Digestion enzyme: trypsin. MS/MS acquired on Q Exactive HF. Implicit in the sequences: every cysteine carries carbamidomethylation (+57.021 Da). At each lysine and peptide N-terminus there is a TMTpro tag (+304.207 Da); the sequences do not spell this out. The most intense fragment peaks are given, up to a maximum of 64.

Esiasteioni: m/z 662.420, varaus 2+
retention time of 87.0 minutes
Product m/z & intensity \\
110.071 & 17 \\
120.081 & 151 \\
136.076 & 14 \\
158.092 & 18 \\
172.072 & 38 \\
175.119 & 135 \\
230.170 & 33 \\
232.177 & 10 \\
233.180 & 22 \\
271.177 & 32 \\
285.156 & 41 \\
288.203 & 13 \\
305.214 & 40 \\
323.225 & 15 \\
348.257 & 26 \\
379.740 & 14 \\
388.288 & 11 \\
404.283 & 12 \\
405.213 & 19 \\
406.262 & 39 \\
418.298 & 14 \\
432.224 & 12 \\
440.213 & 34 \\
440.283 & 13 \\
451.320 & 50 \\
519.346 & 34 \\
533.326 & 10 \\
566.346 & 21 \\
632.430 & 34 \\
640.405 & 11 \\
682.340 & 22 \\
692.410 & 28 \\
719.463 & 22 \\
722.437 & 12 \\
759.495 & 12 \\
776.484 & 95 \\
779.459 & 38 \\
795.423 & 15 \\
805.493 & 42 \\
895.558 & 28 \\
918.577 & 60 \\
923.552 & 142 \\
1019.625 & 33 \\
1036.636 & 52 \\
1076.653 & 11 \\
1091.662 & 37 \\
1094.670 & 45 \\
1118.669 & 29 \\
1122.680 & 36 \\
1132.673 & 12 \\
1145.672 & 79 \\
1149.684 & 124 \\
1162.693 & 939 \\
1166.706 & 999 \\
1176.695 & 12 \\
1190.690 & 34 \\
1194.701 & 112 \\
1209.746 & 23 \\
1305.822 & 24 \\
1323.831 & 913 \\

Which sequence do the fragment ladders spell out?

Precursor record: m/z 662.420 | charge 2+ | neutral mass 1322.825 Da.

y series, reading in from the C-terminus, initial value water plus a proton (19.018):
y1 175.119: +156.101 = R
y2 288.203: +113.084 = L/I
y ion 692.410: +404.207 = an unresolved gap
y ion 805.493: +113.083 = L/I
y ion 918.577: +113.084 = L/I
Last y ion to whole peptide (MH+): 405.26 = T with the terminal +304.21

Reading the b ions from the N-terminus, with a proton (1.007) as the start:
b1 406.262: +405.255 = T with the terminal +304.21
b2 519.346: +113.084 = L/I
b3 632.430: +113.084 = L/I
b4 719.463: +87.033 = S
b5 776.484: +57.021 = G
b6 923.552: +147.068 = F
b7 1036.636: +113.084 = L/I
Last b -> MH+ - H2O (whole peptide): 269.19 = possibly L/I + R (order not shown)

TILSGFIIR matches; calculated mass 1322.825 Da. Note that the steps do not separate L from I.

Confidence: 99%
Explained peaks: 120.081 = F immonium; 158.092 = y1-NH3; 175.119 = y1; 271.177 = y2-NH3; 288.203 = y2; 305.214 = cleaved tag; 406.262 = b1; 519.346 = b2; 632.430 = b3; 692.410 = y6; 719.463 = b4; 776.484 = b5; 805.493 = y7; 895.558 = a6; 918.577 = y8; 923.552 = b6; 1036.636 = b7; 1323.831 = p